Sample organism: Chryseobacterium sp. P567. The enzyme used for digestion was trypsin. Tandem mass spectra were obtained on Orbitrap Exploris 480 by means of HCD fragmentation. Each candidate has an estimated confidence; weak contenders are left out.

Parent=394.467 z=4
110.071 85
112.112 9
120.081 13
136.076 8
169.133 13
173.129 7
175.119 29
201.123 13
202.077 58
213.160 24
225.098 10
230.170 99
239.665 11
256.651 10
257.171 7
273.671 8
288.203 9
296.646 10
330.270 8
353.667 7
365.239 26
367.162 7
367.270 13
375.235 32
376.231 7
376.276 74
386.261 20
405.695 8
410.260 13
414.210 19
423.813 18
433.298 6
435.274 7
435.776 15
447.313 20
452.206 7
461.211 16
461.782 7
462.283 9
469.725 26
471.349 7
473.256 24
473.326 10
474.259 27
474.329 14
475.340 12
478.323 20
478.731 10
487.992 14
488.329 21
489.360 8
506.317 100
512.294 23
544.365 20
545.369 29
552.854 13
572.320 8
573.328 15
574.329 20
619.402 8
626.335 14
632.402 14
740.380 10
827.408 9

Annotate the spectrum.
110.071 imm. H, 136.076 imm. Y, 175.119 y1, 230.170 whole tag, 256.651 y4^2+, 288.203 y2, 365.239 a1, 375.235 y3, 405.695 y7-17^2+, 414.210 y7^2+, 469.725 y8-18^2+, 478.323 a2, 478.731 y8^2+, 506.317 b2, 512.294 y4, 619.402 b3, 626.335 y5, 740.380 y6, 827.408 y7

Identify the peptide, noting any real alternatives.
(tmt)-YIIESNNHSLR
Certainty: 99%
Competing matches: none close

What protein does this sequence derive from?
Efflux RND transporter permease subunit (EG352_11165, A0AAD1DVC4, Chryseobacterium indologenes), residues 140 to 150.

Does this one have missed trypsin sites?
Zero missed sites.

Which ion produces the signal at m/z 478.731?
The ion observed at m/z 478.731 is y8^2+. It represents the last 8 residues (ESNNHSLR), charge 2+.

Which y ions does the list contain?
y1, y2, y3, y4, y5, y6, y7 and y8.